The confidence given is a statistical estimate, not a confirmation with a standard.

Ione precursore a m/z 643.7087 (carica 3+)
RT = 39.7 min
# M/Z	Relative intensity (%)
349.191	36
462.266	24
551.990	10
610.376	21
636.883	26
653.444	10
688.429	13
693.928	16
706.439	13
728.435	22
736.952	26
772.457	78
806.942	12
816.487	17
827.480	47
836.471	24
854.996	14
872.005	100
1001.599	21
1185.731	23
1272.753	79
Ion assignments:
m/z 688.429: y6+
m/z 816.487: y7+ +Q
m/z 1001.599: y8+ +K[Carbamidomethyl]
m/z 1185.731: y10+ +AL
m/z 1272.753: y11+ +S
m/z 636.883: y11++
m/z 736.952: y13++ +SL
m/z 772.457: y14++ +A
m/z 872.005: y16++ +AQ
m/z 728.435: y13-NH3++
m/z 827.480: y15-H2O++
ID: SVAQASLSALK[Carbamidomethyl]QLIISDK
Match confidence: 0.90
Matched intensity: 71%
Bonds covered: 8 of 17
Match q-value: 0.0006
Observed mass: 1928.104 Da
Order not shown by the fragments: S1-V2, A3-Q4, S6-L7, A9-L10, L13-K18

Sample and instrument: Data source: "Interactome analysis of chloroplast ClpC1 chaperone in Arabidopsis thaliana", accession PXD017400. Species: Arabidopsis thaliana. In vivo substrate trapping of the chloroplast chaperone CLPC1 in Arabidopsis thaliana. Rosette leaf extracts from plants expressing STREPII-tagged CLPC1 wild type or a Walker B trap mutant were affinity purified and analysed by gel-slice LC-MS/MS to find enriched interactors. Conditions of this sample: material: rosette leaf, StrepTactin affinity eluate. Proteins were digested with trypsin. Instrument used: Q Exactive.